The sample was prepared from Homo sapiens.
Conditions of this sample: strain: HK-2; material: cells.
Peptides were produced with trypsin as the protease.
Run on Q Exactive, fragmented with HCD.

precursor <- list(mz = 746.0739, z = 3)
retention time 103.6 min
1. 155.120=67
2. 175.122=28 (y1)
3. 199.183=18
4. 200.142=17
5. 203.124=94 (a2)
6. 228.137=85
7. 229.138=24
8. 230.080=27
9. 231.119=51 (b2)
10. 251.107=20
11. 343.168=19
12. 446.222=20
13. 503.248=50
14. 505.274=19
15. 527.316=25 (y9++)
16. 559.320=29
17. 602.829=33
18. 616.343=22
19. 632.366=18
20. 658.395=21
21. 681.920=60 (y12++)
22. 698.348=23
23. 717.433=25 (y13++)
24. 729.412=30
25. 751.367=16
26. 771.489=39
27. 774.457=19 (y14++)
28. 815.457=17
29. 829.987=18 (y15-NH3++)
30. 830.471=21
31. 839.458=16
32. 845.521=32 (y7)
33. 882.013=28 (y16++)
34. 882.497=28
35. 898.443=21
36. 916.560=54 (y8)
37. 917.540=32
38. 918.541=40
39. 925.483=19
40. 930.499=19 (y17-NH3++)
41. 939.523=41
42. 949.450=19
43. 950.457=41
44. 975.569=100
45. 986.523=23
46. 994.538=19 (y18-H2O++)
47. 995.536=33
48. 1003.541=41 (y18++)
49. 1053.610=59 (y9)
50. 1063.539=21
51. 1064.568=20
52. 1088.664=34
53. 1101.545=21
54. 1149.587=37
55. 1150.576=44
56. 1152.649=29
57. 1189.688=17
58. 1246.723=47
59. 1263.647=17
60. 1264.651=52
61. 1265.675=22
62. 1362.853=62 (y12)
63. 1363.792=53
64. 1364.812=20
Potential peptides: {"VMENSQNAPLVHATLETLLR": "high, 90%"}
Modifications: none
Molecular formula: C96H162N28O31S
Precursor mass error: +14.2 ppm
Cleavages seen: 9 of 19
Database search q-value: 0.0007
Protein's organism: Homo sapiens
Observed mass: 2235.200 Da
Residues whose order the peaks leave open: V1-M2, E3-N4, S5-Q6, P9-V11, T14-L19